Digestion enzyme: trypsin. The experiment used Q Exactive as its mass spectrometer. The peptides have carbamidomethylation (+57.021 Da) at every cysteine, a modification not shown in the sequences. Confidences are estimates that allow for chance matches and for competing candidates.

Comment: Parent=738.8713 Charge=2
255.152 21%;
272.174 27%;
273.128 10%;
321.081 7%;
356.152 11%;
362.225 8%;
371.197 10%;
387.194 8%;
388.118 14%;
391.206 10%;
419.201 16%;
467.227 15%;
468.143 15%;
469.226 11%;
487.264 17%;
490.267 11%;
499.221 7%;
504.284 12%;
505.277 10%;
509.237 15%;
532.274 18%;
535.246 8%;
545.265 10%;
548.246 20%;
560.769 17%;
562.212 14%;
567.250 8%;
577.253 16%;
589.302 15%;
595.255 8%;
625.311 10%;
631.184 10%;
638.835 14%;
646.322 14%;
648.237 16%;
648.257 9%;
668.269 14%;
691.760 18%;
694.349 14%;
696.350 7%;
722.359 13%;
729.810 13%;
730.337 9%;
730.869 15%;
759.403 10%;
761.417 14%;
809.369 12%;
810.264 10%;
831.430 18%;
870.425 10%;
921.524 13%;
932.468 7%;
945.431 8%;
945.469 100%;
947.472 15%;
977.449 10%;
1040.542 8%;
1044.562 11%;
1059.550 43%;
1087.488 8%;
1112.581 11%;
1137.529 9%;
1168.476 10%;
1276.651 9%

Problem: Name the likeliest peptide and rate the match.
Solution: AEAFIGELTGTDPR
Match confidence: 0.99

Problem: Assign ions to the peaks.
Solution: 272.174 (y2+), 387.194 (y3+), 545.265 (y5+), 646.322 (y6+), 759.403 (y7+), 945.469 (y9+), 1276.651 (y12+), 638.835 (y12++), 419.201 (b4+), 532.274 (b5+), 589.302 (b6+), 831.430 (b8+), 932.468 (b9+), 371.197 (y7-H2O++), 870.425 (y8-H2O+), 1040.542 (y10-H2O+), 694.349 (y13-H2O++), 504.284 (a5+)

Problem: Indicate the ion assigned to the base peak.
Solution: The ion at m/z 945.469 is y9+, corresponding to the last 9 residues (GELTGTDPR), charge 1+.

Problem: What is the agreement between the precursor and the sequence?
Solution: Error in ppm: +1.6 (calculated m/z 738.8701).

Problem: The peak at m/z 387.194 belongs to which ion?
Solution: Identity of m/z 387.194: y3+ - the last 3 residues (DPR), charge 1+.

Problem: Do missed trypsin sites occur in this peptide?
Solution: Count: 0.